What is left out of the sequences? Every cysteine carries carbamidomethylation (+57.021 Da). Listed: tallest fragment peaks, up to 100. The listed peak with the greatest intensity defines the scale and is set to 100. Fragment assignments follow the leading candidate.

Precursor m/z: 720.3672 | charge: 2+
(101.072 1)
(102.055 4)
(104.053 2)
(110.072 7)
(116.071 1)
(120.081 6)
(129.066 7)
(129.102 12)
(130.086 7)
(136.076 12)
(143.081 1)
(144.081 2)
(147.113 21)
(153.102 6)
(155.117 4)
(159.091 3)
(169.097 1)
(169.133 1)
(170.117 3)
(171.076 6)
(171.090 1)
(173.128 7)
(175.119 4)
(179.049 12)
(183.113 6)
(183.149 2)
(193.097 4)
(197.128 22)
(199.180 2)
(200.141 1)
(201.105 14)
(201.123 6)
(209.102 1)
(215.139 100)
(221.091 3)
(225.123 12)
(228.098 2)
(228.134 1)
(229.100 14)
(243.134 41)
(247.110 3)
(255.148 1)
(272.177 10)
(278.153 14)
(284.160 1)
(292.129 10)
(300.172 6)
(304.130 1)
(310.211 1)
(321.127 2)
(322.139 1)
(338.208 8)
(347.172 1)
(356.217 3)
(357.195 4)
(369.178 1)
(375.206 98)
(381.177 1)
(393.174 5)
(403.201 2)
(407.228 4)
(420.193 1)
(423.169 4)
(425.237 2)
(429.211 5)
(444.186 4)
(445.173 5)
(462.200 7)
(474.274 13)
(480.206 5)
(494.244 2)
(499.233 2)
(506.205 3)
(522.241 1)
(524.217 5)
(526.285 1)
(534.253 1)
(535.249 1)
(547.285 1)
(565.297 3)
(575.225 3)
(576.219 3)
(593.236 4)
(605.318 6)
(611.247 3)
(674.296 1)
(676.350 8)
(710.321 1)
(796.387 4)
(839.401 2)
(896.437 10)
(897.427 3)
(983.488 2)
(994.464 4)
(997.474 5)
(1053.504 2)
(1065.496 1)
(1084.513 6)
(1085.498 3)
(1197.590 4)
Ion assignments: 102.055: a1+, 104.053: imm M, 129.102: y1-H2O+, 130.086: y1-NH3+, 136.076: imm Y, 147.113: y1+, 169.133: internal VP-CO, 173.128: internal LS-CO, 183.113: internal LS-H2O, 193.097: internal GY-CO, 197.128: internal VP, 201.105: internal PM-CO, 201.123: internal LS, 215.139: a2+, 221.091: internal GY, 225.123: b2-H2O+, 229.100: internal PM, 243.134: b2+, 278.153: y2+, 292.129: internal GYA, 304.130: internal TGY-H2O, 322.139: internal TGY, 338.208: b3-H2O+, 356.217: b3+, 357.195: y3-H2O+, 375.206: y3+, 393.174: internal TGYA, 423.169: internal GYAM, 425.237: b4-H2O+, 474.274: y4+, 526.285: b5-H2O+, 534.253: y10-NH3++, 605.318: y5+, 676.350: y6+, 896.437: y8+, 997.474: y9+, 1084.513: y10+, 1197.590: y11+
Best hit: EILSTGYAMVPMK, 99%
Mods: none
Calculated monoisotopic mass: 1438.7200 Da
Precursor error: -0.1 ppm
Share of listed intensity explained: 72%
Cleavages seen: 10 of 12
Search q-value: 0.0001
Protein: Probable endonuclease LCL3 (NCU02134, Q7SE42)
Neutral mass: 1438.720 Da
Order taken from the database: E1-I2, G6-Y7

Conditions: Sample species: Neurospora crassa. The sample: strain: FGSC 2489; genotype: wild type; medium: Vogel's salts, pre-grown on 2% sucrose; treatment: glucomannodextrins; dose: 2 mM; time: 2 minute. The peptides result from digestion with trypsin. The instrument was Q Exactive.